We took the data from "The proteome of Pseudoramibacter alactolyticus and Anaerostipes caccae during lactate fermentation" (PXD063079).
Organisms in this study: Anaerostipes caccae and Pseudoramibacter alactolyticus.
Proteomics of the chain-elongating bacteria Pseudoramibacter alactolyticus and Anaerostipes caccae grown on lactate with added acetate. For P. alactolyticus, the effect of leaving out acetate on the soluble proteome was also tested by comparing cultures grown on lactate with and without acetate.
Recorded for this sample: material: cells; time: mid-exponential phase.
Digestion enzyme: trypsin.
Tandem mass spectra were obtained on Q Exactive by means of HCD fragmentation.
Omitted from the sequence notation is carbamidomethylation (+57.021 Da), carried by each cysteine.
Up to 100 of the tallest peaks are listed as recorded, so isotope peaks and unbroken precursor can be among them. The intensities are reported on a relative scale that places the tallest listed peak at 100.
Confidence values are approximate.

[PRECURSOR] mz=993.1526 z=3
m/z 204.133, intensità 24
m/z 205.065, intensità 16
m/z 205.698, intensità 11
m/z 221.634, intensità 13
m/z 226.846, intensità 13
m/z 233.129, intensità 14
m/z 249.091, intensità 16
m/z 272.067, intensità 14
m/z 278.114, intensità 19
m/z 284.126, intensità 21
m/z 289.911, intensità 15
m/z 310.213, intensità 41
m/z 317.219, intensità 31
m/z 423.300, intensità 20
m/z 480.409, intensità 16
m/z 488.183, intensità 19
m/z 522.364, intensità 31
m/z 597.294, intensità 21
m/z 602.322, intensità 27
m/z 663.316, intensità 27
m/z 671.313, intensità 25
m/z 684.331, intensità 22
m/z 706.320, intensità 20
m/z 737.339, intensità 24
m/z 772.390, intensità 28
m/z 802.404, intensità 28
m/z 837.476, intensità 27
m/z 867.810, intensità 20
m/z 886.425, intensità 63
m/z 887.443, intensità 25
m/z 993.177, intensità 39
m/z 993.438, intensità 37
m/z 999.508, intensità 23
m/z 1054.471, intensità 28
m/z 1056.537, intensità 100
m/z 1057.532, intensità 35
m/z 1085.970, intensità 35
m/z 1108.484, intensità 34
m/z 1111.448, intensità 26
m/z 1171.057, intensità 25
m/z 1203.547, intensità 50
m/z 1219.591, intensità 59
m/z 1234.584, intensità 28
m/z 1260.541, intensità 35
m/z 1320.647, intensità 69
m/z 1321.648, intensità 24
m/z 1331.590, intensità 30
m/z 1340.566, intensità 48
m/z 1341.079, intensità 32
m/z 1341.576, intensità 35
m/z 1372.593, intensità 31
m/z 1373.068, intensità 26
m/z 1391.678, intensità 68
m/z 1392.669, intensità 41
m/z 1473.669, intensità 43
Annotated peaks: y2 (204.133); GM[+15.9949] internal (205.065); NY internal (278.114); b3 (310.213); y3 (317.219); b4 (423.300); b5 (522.364); y6 (772.390); b8 (837.476); y7 (886.425); y8 (999.508); y9 (1056.537); y9 isotope (1057.532); y10 (1219.591); y11 (1320.647); y11 isotope (1321.648); y12 (1391.678); b15 (1473.669)
Proposed sequence: IPVIVGEEGM[+15.9949]CTGGGLATYGINYYELGK - 99%
Modified residues: oxidation on M10; Bonds covered: 14 of 27; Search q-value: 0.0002; Protein: ABC transporter substrate binding protein (ANACAC_00294, B0M9S1); Protein positions: 249-276; Observed mass: 2976.436 Da; Residues the ladder does not order: I1-V3, G6-E8, G9-G15, Y23-E25, G27-K28